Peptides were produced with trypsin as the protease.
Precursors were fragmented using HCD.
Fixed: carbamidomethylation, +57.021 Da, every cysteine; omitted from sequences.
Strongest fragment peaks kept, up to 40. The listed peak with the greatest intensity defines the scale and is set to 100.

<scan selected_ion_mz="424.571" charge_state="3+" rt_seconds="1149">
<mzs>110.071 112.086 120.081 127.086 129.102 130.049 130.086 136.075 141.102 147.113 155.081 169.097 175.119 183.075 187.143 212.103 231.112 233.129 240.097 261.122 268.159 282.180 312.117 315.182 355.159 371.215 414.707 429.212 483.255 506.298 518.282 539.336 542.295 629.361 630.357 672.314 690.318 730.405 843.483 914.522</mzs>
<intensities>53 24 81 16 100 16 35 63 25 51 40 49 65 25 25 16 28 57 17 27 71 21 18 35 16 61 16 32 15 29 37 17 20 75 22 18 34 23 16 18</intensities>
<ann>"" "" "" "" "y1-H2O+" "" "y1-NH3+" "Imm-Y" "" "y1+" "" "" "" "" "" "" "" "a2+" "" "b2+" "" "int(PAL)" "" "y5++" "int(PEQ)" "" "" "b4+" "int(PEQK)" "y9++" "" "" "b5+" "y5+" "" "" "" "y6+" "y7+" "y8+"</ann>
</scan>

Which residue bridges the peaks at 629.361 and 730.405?
They sit 101.044 apart, and that matches threonine (T) (residue mass 101.048).

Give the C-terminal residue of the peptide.
Lysine, symbol K.

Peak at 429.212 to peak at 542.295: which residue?
Between the peaks lies a gap of 113.083, matching leucine or isoleucine (L/I), for which the residue mass is 113.084.

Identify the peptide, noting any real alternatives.
  PYPALTPEQKK [99%]

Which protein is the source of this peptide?
Fructose-bisphosphate aldolase A (Aldoa, P05064, Mus musculus), residues 4 to 14 (other genes whose proteins hold it: 1).

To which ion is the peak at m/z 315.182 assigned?
The ion at m/z 315.182 is y5++, corresponding to the last 5 residues (PEQKK), charge 2+.